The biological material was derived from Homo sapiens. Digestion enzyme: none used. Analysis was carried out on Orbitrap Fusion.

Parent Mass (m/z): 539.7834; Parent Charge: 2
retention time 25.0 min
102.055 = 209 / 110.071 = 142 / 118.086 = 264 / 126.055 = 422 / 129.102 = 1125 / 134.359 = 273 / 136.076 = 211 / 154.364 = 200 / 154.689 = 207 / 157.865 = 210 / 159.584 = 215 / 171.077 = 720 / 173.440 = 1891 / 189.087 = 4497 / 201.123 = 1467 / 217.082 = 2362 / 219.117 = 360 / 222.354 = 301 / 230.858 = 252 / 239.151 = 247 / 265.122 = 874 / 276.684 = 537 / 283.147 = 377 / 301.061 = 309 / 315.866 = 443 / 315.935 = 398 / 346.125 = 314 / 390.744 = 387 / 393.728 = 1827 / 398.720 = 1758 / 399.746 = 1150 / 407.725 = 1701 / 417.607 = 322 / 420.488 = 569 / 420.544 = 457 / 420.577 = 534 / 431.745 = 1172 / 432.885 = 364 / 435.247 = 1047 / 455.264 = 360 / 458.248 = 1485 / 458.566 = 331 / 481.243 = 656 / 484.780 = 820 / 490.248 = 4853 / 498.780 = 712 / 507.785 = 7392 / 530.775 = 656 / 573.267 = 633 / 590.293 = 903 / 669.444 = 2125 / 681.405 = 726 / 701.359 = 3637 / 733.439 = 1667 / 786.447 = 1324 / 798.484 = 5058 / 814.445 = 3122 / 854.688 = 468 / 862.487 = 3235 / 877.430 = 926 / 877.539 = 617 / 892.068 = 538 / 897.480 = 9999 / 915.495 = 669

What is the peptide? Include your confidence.
1. SEEARKLM[Oxidation]V, 99%

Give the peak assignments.
b8-64 = 897.480, precursor-64^2 = 507.785, y7-64 = 798.484, a2 = 189.087, b6 = 701.359, y7 = 862.487, b7 = 814.445, b2 = 217.082, y6-64 = 669.444, b7-18^2 = 398.720, b7^2 = 407.725, y6 = 733.439, y2-64 = 201.123, a7 = 786.447, y7^2 = 431.745, y7-64^2 = 399.746, y2 = 265.122, b8^2 = 481.243, precursor-18^2 = 530.775, b5 = 573.267, b3 = 346.125, y1 = 118.086, imm E = 102.055

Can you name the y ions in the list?
y1, y2, y6 and y7.

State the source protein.
NBAS subunit of NRZ tethering complex (NBAS, A2RRP1), residues 1069 to 1077.